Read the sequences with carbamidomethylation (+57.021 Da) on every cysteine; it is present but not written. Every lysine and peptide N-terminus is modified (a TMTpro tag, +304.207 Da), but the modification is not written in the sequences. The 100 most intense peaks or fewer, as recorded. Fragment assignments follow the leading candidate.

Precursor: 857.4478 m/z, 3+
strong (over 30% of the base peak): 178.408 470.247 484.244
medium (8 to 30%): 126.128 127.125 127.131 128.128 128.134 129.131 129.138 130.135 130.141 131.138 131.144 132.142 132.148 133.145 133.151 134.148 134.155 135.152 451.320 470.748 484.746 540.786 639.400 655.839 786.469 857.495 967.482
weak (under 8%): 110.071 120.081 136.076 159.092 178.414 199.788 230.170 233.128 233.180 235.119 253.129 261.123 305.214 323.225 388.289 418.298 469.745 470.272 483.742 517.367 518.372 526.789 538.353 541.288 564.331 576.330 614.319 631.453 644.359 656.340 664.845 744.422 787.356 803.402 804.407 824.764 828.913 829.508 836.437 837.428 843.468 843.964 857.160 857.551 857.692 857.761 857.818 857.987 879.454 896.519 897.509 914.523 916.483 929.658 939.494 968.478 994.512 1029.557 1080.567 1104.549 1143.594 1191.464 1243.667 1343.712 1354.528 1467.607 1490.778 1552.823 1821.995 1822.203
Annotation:
mz,ion
451.320,y1+
538.353,y2+
639.400,y3+
786.469,y4+
914.523,y5+
1029.557,y6+
1143.594,y7+
1343.712,y9+
1490.778,y10+
967.482,b6+
484.244,b6++
1080.567,b7+
540.786,b7++
614.319,b8++
664.845,b9++
828.913,b12++
896.519,y5-H2O+
655.839,b9-H2O++
110.071,imm(H)
120.081,imm(F)
305.214,tag ion
126.128,tag reporter
127.125,tag reporter
127.131,tag reporter
128.128,tag reporter
128.134,tag reporter
129.131,tag reporter
129.138,tag reporter
130.135,tag reporter
130.141,tag reporter
131.138,tag reporter
131.144,tag reporter
132.142,tag reporter
132.148,tag reporter
133.145,tag reporter
133.151,tag reporter
134.148,tag reporter
134.155,tag reporter
135.152,tag reporter
484.746,b6++ 13C
541.288,b7++ 13C
656.340,b9-H2O++ 13C
968.478,b6+ 13C
Matches: {"EIEN(-17.03)GHIFTVNDQFTSK": "65%"}
Precursor neutral mass: 2569.322 Da

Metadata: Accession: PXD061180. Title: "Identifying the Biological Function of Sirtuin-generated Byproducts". The sample comes from Homo sapiens. Proteolysis: trypsin. The spectra come from Orbitrap Fusion Lumos, and fragmentation was by HCD.